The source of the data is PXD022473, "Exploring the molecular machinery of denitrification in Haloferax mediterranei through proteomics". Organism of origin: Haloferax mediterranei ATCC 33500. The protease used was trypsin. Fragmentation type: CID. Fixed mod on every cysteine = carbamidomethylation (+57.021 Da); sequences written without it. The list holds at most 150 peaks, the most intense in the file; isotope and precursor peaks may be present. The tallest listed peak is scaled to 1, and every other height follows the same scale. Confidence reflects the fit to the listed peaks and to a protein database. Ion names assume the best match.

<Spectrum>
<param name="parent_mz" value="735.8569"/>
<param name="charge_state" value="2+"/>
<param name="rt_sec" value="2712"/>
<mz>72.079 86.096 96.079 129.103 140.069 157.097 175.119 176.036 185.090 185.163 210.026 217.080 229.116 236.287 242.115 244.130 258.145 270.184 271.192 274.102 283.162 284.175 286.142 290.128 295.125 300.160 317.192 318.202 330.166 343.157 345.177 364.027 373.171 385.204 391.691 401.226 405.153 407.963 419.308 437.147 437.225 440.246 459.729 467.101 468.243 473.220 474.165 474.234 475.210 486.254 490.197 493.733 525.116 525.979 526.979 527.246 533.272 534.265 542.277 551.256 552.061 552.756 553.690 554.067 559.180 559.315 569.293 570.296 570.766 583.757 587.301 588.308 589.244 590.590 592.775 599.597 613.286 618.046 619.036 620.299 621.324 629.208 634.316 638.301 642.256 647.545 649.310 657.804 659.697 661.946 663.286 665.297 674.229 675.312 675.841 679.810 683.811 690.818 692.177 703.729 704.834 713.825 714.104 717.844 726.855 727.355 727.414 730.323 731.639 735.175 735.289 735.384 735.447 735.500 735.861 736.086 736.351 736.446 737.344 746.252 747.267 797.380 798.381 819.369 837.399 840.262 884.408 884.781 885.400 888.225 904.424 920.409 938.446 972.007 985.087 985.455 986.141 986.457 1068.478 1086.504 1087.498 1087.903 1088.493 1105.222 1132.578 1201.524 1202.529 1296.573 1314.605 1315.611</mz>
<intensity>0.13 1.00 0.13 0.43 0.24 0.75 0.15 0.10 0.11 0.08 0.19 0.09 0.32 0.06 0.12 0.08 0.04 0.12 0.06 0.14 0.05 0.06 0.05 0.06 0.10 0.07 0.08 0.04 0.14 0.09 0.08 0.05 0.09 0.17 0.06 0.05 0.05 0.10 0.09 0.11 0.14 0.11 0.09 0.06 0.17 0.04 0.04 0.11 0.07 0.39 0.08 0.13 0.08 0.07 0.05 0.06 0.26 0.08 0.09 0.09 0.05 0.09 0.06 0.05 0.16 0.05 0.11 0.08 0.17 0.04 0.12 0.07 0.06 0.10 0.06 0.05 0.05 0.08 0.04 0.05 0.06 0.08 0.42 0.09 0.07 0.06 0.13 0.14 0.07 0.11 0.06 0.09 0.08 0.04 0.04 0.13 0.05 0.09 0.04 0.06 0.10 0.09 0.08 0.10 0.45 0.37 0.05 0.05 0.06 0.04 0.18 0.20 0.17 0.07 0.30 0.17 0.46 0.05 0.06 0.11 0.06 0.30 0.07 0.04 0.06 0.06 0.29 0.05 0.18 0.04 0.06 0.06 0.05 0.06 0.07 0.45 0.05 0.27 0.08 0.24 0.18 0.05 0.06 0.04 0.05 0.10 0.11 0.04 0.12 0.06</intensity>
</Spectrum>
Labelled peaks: [(72.079, "imm V"), (86.096, "imm L/I"), (129.103, "a2"), (157.097, "b2"), (175.119, "y1"), (217.080, "internal-DT"), (229.116, "internal-LD"), (244.130, "internal-TAA"), (270.184, "b3"), (300.160, "y3-NH3"), (317.192, "y3"), (330.166, "internal-LDT"), (385.204, "b4"), (468.243, "b5-H2O"), (486.254, "b5"), (533.272, "y5"), (569.293, "b6-H2O"), (570.296, "b6-H2O isotope"), (587.301, "b6"), (588.308, "b6 isotope"), (634.316, "y6"), (649.310, "y12-NH3++"), (657.804, "y12++"), (726.855, "p-H2O++"), (727.355, "p-H2O++ isotope"), (797.380, "y7"), (798.381, "y7 isotope"), (837.399, "b8"), (884.408, "y8"), (938.446, "b9"), (985.455, "y9"), (986.457, "y9 isotope"), (1068.478, "y10-H2O"), (1086.504, "y10"), (1087.498, "y10 isotope"), (1088.493, "y10 2nd isotope"), (1201.524, "y11"), (1202.529, "y11 isotope"), (1296.573, "b13"), (1314.605, "y12"), (1315.611, "y12 isotope")]
Candidate sequences:
1. GVLDTTSYTDTAAR (prob. 99%)
Molecular formula: C61H99N17O25; Mass error: -0.4 ppm; Matched intensity: 48%; Bond coverage: 10 of 13; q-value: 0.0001; Observed mass: 1469.699 Da; Order not shown by the fragments: G1-V2, D10-T11